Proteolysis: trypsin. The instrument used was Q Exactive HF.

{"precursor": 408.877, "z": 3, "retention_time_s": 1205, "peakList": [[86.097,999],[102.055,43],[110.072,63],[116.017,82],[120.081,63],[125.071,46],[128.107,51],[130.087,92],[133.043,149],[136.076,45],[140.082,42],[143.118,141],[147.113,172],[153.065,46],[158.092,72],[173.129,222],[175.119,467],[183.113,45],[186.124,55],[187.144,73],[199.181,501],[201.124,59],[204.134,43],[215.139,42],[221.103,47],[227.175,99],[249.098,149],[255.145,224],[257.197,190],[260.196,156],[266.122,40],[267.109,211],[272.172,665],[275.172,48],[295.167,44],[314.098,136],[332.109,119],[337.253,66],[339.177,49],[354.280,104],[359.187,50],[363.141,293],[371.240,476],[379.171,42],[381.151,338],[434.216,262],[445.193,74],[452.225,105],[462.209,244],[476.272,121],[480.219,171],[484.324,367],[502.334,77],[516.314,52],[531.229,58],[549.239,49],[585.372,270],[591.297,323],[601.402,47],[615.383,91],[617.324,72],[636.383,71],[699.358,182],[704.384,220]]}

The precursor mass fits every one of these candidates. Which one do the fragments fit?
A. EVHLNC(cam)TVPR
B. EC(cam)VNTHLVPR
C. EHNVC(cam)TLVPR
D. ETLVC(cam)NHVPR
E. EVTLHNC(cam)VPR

Answer: C

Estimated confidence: 0.99
Matched peaks:
86.097 → imm L/I
102.055 → a1
110.072 → imm H
133.043 → imm C(cam)
158.092 → y1-NH3
175.119 → y1
186.124 → y3 2+
187.144 → internal TL-CO
215.139 → internal TL
249.098 → b2-H2O
255.145 → y2-NH3
267.109 → b2
272.172 → y2
363.141 → b3-H2O
371.240 → y3
381.151 → b3
452.225 → a4
462.209 → b4-H2O
480.219 → b4
484.324 → y4
585.372 → y5